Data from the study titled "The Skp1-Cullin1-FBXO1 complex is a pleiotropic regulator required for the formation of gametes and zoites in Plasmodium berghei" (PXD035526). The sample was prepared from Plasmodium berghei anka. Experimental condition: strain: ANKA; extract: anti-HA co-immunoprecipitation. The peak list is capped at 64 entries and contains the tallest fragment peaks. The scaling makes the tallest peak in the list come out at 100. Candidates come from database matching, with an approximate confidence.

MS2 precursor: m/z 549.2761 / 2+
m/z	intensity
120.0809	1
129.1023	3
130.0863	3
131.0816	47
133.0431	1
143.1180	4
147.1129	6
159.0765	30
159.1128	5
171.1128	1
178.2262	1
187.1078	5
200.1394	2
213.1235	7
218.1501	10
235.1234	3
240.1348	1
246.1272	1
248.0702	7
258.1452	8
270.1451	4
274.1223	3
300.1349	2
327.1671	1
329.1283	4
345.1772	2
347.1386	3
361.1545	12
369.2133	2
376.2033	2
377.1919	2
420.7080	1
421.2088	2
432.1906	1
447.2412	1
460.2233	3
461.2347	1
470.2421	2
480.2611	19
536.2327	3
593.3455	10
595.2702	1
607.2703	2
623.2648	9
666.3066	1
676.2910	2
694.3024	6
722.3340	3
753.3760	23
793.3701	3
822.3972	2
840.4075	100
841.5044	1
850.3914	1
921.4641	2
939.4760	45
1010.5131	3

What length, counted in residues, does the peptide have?
Residue count: 9.

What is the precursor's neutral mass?
The m/z less the proton mass (1.00728), all multiplied by 2, is 1096.538 Da.

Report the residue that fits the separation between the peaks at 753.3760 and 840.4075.
Observed difference: 87.0315. Matching residue: serine (S). Residue mass: 87.0320.

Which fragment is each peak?
129.1023 -> y1-H2O, 130.0863 -> y1-NH3, 147.1129 -> y1, 240.1348 -> b2-H2O, 258.1452 -> b2, 327.1671 -> b3-H2O, 345.1772 -> b3, 377.1919 -> y6++, 420.7080 -> y7++, 595.2702 -> a5, 623.2648 -> b5, 753.3760 -> y6, 822.3972 -> y7-H2O, 840.4075 -> y7, 850.3914 -> b7

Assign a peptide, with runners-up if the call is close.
{"KQ(+0.98)SN(+0.98)YLNTK": "probable"}

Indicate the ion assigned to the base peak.
It is y7 at m/z 840.4075: the last 7 residues (SNYLNTK), charge 1+.

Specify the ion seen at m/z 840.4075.
m/z 840.4075 corresponds to y7, i.e. the last 7 residues (SNYLNTK), charge 1+.

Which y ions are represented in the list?
y1, y6 and y7.

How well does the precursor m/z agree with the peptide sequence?
Against the calculated m/z of 549.2773, the error is -2.2 ppm.